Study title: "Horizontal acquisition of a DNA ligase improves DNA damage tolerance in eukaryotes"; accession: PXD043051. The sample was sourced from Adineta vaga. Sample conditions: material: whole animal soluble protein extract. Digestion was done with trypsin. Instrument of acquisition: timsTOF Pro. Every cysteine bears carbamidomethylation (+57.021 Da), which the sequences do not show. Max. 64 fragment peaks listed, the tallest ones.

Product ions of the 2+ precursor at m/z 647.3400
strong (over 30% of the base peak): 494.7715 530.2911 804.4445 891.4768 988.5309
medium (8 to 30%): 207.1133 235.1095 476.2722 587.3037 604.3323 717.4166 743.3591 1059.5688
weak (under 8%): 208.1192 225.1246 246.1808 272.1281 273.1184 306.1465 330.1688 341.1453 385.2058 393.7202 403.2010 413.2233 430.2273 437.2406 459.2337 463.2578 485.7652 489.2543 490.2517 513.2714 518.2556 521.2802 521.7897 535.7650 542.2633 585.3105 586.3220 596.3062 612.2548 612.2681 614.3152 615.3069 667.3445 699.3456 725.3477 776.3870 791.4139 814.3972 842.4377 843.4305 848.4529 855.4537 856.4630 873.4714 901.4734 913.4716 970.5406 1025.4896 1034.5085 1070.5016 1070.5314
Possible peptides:
* SFAPSSLQTEVK (99%)
Modifications: none | Formula: C57H92N14O20 | Explained intensity: 76% | Bond coverage: 8 of 11 | Protein: Elongation factor 1-alpha (XAT740_LOCUS48104, A0A816B8C7) | Specificity: one end was not made by the enzyme | Residues the ladder does not order: S1-F2, T9-E10, V11-K12
Explained peaks: a2 = 207.1133; a2 isotope = 208.1192; b2 = 235.1095; y2 = 246.1808; b3 = 306.1465; internal TEV = 330.1688; y7-H2O++ = 393.7202; b4 = 403.2010; y8-H2O++ = 437.2406; y4 = 476.2722; y9-H2O++ = 485.7652; y9++ = 494.7715; internal PSSLQ = 513.2714; y10-H2O++ = 521.2802; y10++ = 530.2911; y5-H2O = 586.3220; y5-NH3 = 587.3037; y5 = 604.3323; internal PSSLQT = 614.3152; y6 = 717.4166; y7 = 804.4445; y8-H2O = 873.4714; y8 = 891.4768; y9 = 988.5309; y10 = 1059.5688